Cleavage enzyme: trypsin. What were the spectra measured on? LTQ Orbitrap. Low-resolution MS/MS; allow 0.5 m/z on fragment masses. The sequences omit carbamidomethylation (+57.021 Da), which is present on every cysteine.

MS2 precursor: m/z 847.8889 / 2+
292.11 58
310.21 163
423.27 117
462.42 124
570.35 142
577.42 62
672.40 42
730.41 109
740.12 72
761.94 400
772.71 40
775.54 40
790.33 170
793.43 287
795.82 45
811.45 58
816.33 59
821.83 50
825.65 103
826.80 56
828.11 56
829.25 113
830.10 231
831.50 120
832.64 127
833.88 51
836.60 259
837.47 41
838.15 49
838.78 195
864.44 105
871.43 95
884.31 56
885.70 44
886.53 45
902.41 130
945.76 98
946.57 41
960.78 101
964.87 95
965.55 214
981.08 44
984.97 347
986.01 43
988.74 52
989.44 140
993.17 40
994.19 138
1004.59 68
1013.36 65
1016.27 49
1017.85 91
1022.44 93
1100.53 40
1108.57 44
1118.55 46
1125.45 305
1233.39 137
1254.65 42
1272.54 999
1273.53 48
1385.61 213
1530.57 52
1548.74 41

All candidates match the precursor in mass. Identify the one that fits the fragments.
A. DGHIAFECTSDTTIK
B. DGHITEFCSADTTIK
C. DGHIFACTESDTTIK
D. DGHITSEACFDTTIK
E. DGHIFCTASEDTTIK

(E)
Match counts for b and y ions: 11 for A, 12 for B, 15 for C, 14 for D and 20 for E.

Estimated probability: 0.99
Fragment annotation:
b(3)-H2O	292.11
b(3)	310.21
b(4)	423.27
y(4)	462.42
b(5)	570.35
y(5)	577.42
b(6)	730.41
y(13)++	761.94
y(7)-H2O	775.54
y(14)++	790.33
y(7)	793.43
b(7)	831.50
precursor-H2O++	838.78
y(8)	864.44
b(8)-H2O	884.31
b(8)	902.41
y(9)	965.55
b(9)	989.44
b(10)-H2O	1100.53
y(10)-NH3	1108.57
b(10)	1118.55
y(10)	1125.45
b(11)	1233.39
y(11)-H2O	1254.65
y(11)	1272.54
y(11) M+1	1273.53
y(12)	1385.61
b(14)-H2O	1530.57
b(14)	1548.74